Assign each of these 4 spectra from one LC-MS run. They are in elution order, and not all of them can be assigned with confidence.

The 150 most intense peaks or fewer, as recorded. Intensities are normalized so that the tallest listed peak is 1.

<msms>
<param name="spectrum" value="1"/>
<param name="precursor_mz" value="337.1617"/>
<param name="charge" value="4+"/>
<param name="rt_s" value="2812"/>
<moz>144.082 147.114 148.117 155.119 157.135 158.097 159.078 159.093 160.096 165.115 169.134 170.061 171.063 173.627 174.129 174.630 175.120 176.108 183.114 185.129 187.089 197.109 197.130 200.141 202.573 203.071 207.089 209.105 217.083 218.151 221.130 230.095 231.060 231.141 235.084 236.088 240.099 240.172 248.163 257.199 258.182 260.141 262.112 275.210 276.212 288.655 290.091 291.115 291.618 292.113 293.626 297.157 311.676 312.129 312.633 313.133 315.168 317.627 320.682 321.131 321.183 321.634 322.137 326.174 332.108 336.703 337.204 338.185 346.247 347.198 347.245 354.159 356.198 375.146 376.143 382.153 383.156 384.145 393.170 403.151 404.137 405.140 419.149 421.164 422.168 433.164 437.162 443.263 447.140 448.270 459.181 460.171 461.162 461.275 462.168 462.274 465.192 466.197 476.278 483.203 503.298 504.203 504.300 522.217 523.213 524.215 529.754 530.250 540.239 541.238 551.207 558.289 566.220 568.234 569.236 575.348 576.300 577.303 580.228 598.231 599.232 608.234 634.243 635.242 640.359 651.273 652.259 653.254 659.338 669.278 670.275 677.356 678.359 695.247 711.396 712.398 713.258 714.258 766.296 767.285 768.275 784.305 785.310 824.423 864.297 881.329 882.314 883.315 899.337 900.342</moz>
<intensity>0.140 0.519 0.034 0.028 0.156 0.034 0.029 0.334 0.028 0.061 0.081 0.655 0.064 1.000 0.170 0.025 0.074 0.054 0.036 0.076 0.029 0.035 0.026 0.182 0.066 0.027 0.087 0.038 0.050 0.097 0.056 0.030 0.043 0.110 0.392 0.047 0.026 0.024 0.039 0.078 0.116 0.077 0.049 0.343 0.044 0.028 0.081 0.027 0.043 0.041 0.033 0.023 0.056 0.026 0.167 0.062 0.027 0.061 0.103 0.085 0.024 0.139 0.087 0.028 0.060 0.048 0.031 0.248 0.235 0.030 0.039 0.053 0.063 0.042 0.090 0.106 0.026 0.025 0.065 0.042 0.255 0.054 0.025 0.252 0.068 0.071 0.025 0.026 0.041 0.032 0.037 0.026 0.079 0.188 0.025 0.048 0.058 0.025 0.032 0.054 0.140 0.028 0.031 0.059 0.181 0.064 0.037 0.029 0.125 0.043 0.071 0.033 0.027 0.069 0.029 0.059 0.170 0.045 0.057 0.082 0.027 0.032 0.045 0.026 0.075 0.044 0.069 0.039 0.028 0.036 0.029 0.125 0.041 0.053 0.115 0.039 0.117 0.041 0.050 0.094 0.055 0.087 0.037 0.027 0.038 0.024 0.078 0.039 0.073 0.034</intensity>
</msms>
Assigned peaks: 147.114 = y1+, 275.210 = y2+, 346.247 = y3+, 173.627 = y3++, 461.275 = y4+, 231.141 = y4++, 576.300 = y5+, 288.655 = y5++, 677.356 = y6+, 824.423 = y7+, 529.754 = y9++, 522.217 = b4+, 669.278 = b5+, 257.199 = y2-H2O+, 258.182 = y2-NH3+, 165.115 = y3-NH3++, 443.263 = y4-H2O+, 558.289 = y5-H2O+, 659.338 = y6-H2O+, 504.203 = b4-H2O+, 651.273 = b5-H2O+, 260.141 = a2+, 315.168 = int(DAK), 332.108 = int(TDD), 382.153 = int(D[-18.0106]HF), 403.151 = int(TDDA), 421.164 = int(WD[-18.0106]H), 483.203 = int(D[-18.0106]HFT), 568.234 = int(WD[-18.0106]HF), 159.093 = Imm-W, 148.117 = y1+ iso1, 160.096 = Imm-W iso1, 174.129 = y3++ iso1, 174.630 = y3++ iso2, 276.212 = y2+ iso1, 383.156 = int(D[-18.0106]HF) iso1, 422.168 = int(WD[-18.0106]H) iso1, 462.274 = y4+ iso1, 569.236 = int(WD[-18.0106]HF) iso1, 577.303 = y5+ iso1, 670.275 = b5+ iso1, 678.359 = y6+ iso1
Match: TWD[-18.0106]HFTDDAKK, probability 75% / T[-18.0106]WDHFTDDAKK, probability 15%
The fragments leave the site open.

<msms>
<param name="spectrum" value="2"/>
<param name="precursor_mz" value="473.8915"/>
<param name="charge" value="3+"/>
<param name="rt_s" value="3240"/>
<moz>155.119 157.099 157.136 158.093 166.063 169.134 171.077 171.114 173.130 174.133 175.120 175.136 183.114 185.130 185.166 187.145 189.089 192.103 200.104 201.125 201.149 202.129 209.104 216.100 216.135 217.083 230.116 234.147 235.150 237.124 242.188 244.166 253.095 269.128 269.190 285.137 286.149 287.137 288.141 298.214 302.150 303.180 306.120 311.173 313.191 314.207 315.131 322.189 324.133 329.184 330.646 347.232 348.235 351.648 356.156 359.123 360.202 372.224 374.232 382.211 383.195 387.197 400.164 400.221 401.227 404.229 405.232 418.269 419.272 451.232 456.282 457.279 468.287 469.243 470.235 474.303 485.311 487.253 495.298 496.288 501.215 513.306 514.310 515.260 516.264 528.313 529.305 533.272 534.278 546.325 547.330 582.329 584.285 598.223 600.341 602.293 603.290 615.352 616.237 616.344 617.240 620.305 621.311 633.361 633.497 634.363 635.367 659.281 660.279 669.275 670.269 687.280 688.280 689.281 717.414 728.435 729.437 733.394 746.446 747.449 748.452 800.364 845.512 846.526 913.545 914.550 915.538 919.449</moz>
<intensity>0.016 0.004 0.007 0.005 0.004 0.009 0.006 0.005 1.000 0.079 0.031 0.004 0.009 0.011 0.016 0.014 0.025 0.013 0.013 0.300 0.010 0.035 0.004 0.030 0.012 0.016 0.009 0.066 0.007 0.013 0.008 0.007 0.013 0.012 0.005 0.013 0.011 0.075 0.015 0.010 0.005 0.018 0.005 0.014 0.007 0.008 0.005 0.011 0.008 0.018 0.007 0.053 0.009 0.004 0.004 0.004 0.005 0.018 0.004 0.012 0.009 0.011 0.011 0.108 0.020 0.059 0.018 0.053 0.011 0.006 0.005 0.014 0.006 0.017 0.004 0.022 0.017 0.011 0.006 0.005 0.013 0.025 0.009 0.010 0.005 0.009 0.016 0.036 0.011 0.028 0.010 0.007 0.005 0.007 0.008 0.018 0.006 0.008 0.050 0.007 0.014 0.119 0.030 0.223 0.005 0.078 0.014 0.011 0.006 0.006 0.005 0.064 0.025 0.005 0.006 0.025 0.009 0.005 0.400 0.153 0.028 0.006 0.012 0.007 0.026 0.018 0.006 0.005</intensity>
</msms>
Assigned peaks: 175.120 = y1+, 303.180 = y2+, 404.229 = y3+, 533.272 = y4+, 620.305 = y5+, 733.394 = y6+, 919.449 = y8+, 602.293 = y10++, 217.083 = b2+, 501.215 = b4+, 616.237 = b5+, 687.280 = b6+, 800.364 = b7+, 158.093 = y1-NH3+, 286.149 = y2-NH3+, 387.197 = y3-NH3+, 515.260 = y4-H2O+, 451.232 = y8-H2O++, 598.223 = b5-H2O+, 669.275 = b6-H2O+, 189.089 = a2+, 659.281 = a6+, 405.232 = y3+ iso1, 516.264 = y4-H2O+ iso1, 534.278 = y4+ iso1, 617.240 = b5+ iso1, 621.311 = y5+ iso1, 660.279 = a6+ iso1, 688.280 = b6+ iso1, 689.281 = b6+ iso2
Match: N[+0.9840]TFHDAISETQR, probability 85%
Monoisotopic mass: 1418.6426 Da
Explained intensity: 15%
Cleavages seen: 9 of 11

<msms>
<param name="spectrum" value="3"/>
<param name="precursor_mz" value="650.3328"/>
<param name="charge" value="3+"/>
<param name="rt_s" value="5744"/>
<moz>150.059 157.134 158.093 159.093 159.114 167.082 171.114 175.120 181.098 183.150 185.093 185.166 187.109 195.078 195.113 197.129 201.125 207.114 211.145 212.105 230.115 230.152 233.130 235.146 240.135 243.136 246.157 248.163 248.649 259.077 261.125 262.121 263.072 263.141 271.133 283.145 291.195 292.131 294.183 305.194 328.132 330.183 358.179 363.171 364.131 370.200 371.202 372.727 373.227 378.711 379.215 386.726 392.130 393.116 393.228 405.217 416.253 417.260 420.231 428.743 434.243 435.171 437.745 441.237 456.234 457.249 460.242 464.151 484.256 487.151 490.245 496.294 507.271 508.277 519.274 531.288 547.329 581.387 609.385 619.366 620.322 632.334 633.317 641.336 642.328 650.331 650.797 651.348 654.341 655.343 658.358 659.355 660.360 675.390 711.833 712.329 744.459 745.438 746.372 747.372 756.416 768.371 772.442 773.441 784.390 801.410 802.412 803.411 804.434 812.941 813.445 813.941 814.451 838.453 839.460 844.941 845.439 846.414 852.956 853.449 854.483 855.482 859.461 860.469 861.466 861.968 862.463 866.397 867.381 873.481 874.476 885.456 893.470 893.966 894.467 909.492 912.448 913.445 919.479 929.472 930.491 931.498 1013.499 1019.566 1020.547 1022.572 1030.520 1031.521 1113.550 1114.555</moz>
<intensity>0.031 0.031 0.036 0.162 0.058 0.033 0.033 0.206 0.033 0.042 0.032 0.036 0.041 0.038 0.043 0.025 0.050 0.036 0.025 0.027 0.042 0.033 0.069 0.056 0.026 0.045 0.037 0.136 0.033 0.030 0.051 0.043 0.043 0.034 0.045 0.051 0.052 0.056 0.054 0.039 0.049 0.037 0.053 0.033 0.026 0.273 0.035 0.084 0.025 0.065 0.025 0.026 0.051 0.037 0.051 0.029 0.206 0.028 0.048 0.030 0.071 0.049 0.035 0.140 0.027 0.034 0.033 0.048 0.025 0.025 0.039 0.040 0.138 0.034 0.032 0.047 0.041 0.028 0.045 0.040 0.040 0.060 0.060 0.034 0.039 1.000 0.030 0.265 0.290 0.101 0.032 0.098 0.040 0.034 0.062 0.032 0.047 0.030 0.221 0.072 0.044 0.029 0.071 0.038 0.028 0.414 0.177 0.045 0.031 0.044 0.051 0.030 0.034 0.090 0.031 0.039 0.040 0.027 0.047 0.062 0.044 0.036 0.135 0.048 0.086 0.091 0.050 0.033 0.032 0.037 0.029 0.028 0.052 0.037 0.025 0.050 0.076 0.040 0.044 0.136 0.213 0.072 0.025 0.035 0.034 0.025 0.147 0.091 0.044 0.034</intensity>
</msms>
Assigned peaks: 175.120 = y1+, 246.157 = y2+, 393.228 = y3+, 507.271 = y4+, 654.341 = y5+, 801.410 = y6+, 929.472 = y7+, 1030.520 = y8+, 844.941 = y13++, 893.470 = y14++, 261.125 = b2+, 919.479 = b7+, 460.242 = b7++, 158.093 = y1-NH3+, 490.245 = y4-NH3+, 784.390 = y6-NH3+, 912.448 = y7-NH3+, 1013.499 = y8-NH3+, 233.130 = a2+, 650.331 = precursor+++, 756.416 = int(PTK[+57.0215]QIM), 508.277 = y4+ iso1, 655.343 = y5+ iso1, 802.412 = y6+ iso1, 803.411 = y6+ iso2, 845.439 = y13++ iso1, 893.966 = y14++ iso1, 894.467 = y14++ iso2, 913.445 = y7-NH3+ iso1, 1031.521 = y8+ iso1
Match: YPTK[+57.0215]QIMTQFFNFAR, probability 55% / YPTKQIM[+57.0215]TQFFNFAR, probability 15%
The fragments leave the site open.

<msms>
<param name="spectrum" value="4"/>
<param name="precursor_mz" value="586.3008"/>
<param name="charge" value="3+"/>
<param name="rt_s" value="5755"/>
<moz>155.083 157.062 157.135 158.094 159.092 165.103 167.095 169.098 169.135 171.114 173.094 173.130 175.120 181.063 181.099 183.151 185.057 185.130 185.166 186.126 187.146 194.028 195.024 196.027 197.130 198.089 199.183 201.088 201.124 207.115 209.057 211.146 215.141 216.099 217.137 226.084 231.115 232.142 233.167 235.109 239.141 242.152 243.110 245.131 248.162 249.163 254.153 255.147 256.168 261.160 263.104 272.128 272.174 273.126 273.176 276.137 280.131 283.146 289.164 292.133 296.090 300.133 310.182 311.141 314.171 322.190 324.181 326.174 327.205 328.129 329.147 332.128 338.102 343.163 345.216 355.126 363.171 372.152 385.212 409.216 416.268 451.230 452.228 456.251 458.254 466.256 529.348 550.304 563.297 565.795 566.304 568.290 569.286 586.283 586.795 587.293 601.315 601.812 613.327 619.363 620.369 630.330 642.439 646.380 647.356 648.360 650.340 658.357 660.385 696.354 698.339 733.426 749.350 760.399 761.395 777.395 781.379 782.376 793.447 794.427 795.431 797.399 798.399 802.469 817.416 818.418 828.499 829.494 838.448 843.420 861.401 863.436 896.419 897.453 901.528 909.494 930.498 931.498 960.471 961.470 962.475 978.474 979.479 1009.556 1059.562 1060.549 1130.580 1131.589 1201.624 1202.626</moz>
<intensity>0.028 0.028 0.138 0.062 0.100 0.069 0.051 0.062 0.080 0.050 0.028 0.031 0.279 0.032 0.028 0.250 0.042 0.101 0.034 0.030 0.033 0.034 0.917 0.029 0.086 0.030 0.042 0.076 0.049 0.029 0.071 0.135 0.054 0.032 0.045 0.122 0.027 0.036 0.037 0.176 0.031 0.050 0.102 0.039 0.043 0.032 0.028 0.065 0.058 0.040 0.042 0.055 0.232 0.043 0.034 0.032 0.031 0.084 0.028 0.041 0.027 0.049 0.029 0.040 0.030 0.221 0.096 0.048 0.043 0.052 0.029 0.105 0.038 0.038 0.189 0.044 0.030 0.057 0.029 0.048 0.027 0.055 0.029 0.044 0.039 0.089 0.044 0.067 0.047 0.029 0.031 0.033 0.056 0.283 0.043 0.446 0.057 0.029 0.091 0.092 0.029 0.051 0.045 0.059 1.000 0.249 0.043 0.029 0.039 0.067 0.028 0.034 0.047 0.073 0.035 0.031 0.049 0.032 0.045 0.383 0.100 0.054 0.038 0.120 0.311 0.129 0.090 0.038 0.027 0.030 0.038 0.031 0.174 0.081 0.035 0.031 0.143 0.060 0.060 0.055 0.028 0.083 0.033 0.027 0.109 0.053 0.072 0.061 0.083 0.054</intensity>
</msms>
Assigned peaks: 175.120 = y1+, 272.174 = y2+, 466.256 = y3+, 613.327 = y4+, 760.399 = y5+, 817.416 = y6+, 409.216 = y6++, 930.498 = y7+, 1059.562 = y8+, 1130.580 = y9+, 565.795 = y9++, 1201.624 = y10+, 601.315 = y10++, 243.110 = b2+, 372.152 = b3+, 698.339 = b7+, 158.094 = y1-NH3+, 255.147 = y2-NH3+, 226.084 = b2-NH3+, 355.126 = b3-NH3+, 256.168 = int(AIA), 272.128 = int(AAE), 314.171 = int(EAI), 327.205 = int(AIAA), 329.147 = int(QEA), 385.212 = int(EAIA), 586.283 = int(FFH[+57.0215]P), 273.176 = y2+ iso1, 601.812 = y10++ iso1, 818.418 = y6+ iso1, 931.498 = y7+ iso1, 1131.589 = y9+ iso1, 1202.626 = y10+ iso1
Match: NQEAIAAEIGFFH[+57.0215]PR, probability 75%

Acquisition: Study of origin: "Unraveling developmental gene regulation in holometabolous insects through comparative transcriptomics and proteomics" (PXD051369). The sample analysed here came from Bombyx mori. Developmental time course of the silkworm Bombyx mori covering egg, larval, pupal and adult stages, profiled by paired proteomics and 3' RNA-seq from the same whole-animal samples. Five pooled replicates per timepoint were measured by label-free single-shot proteomics to characterise stage-specific protein dynamics and compare them with transcripts and with Drosophila melanogaster. Experimental condition: material: whole animal; time: egg, freshly laid (white); stage: egg. The proteins were cleaved with trypsin. For these measurements the instrument was Orbitrap Exploris 480 and fragmentation was done by HCD.